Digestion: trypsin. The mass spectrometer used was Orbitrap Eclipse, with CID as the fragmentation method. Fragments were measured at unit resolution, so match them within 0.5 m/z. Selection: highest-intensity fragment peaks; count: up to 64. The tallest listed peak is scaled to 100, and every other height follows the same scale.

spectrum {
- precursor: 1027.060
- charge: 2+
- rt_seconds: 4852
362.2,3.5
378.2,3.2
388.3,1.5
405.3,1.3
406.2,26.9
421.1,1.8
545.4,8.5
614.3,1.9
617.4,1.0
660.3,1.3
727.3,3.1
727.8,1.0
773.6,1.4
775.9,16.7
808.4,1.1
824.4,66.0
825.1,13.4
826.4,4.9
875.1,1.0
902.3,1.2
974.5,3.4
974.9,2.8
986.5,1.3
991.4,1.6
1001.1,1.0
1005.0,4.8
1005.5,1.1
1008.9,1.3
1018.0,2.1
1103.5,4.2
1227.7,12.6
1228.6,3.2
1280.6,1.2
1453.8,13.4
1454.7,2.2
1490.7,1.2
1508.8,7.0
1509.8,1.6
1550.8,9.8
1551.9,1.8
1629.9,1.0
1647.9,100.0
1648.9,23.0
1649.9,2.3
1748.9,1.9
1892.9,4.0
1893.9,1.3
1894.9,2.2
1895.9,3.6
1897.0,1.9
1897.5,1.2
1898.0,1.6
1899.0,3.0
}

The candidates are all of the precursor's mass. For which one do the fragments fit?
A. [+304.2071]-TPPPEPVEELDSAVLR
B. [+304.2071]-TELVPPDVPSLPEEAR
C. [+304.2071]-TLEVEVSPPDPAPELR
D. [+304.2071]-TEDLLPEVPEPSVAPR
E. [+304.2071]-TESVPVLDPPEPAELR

Candidate A.

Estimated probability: 99%
Marked peaks: a1 = 378.2, b1 = 406.2, y5 = 545.4, y13^2 = 727.3, y14^2 = 775.9, y15^2 = 824.4, b5 = 826.4, prec-H2O^2 = 1018.0, y11 = 1227.7, y11+i = 1228.6, y13 = 1453.8, y13+i = 1454.7, b11-H2O = 1490.7, b11 = 1508.8, b11+i = 1509.8, y14 = 1550.8, y14+i = 1551.9, y15-H2O = 1629.9, y15 = 1647.9